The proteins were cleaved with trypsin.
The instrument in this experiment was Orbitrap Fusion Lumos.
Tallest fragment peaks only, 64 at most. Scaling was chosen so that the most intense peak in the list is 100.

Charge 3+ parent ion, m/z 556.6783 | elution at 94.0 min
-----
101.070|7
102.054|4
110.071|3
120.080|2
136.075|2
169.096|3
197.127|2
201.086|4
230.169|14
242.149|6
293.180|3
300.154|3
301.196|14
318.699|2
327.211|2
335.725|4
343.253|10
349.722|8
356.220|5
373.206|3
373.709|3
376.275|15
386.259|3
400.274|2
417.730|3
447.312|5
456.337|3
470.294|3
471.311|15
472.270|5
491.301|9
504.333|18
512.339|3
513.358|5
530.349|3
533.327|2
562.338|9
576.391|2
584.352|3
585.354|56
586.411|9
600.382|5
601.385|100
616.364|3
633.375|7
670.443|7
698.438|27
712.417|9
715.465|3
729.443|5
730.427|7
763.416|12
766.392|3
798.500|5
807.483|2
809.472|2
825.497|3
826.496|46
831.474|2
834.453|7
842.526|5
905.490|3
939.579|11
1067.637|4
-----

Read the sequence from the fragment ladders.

From precursor m/z 556.6783 and charge 3+, the neutral mass comes to 1667.013 Da.

y ions read from the C-terminal end; the starting point is water plus a proton (19.018):
y2 447.312: +428.294 = maybe A + K(+229.16); order not shown
y3 504.333: +57.021 = G
y4 601.385: +97.052 = P
y5 729.443: +128.058 = Q
y6 842.526: +113.083 = L/I
Difference between MH+ and the last y ion: 825.49 = a gap, not read here

b series, reading in from the N-terminus, initial value a proton (1.007):
b1 343.253: +342.246 = L/I with the terminal +229.16
b2 471.311: +128.058 = Q
b3 585.354: +114.043 = N
b4 698.438: +113.084 = L/I
b5 826.496: +128.058 = Q
b6 939.579: +113.083 = L/I
b7 1067.637: +128.058 = Q

These steps get as far as (+229.16)-LQNLQLQPG[428.294 Da], leaving the gaps open. L = Leu or Ile.

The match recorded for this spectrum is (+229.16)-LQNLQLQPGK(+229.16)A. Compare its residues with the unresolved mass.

428.294 Da is K(+229.16)A, whose residues add up to 428.295.
Whole peptide: calculated 1667.014 Da, measured 1667.013.

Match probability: 0.99
Assigned peaks: 601.385 [y4] | 585.354 [b3] | 826.496 [b5] | 698.438 [b4] | 504.333 [y3] | 471.311 [b2] | 301.196 [y4(2+)] | 230.169 [intact tag] | 939.579 [b6] | 343.253 [b1] | 712.417 [y5-NH3] | 670.443 [a4] | 101.070 [immonium Q] | 242.149 [int(LQ)] | 798.500 [a5] | 729.443 [y5] | 842.526 [y6] | 447.312 [y2] | 1067.637 [b7] | 825.497 [y6-NH3] | 512.339 [int(PGK(+229.16))] | 809.472 [b5-NH3]